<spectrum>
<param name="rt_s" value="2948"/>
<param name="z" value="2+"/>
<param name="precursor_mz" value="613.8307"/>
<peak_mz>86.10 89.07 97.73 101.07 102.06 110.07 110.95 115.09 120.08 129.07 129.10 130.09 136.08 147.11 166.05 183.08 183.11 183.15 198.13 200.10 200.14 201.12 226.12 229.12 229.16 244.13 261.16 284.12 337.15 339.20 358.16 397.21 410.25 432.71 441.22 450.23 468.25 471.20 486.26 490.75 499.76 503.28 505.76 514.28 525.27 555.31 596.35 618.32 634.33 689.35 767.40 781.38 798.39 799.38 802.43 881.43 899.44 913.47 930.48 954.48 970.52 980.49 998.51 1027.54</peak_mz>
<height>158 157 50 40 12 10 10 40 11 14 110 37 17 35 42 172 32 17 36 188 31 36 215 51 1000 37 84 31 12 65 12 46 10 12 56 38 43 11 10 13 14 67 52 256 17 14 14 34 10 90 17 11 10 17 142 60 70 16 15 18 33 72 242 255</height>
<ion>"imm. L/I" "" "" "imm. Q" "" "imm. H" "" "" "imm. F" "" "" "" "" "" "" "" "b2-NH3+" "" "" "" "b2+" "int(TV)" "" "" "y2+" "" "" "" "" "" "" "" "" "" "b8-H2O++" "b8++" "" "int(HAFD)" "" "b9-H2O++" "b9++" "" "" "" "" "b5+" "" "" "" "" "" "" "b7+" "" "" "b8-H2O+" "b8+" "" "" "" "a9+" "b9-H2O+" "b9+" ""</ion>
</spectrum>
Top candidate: KAHAFDQTVPL - 0.90
Modifications: none
Calculated monoisotopic mass: 1225.6455 Da
Mass error: +1.1 ppm
Bonds covered: 5 of 10
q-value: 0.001
Taxon: Nematostella vectensis
Residues the ladder does not order: K1-A2, H3-F5, D6-Q7, P10-L11

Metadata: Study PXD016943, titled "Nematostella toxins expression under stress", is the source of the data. Organism(s): Nematostella vectensis. Recorded for this sample: material: whole polyps (3 females pooled); strain: North Carolina population; treatment: control (20 °C, normal conditions). The peptides come from proteins digested with trypsin. MS/MS on Q Exactive, fragmentation by HCD.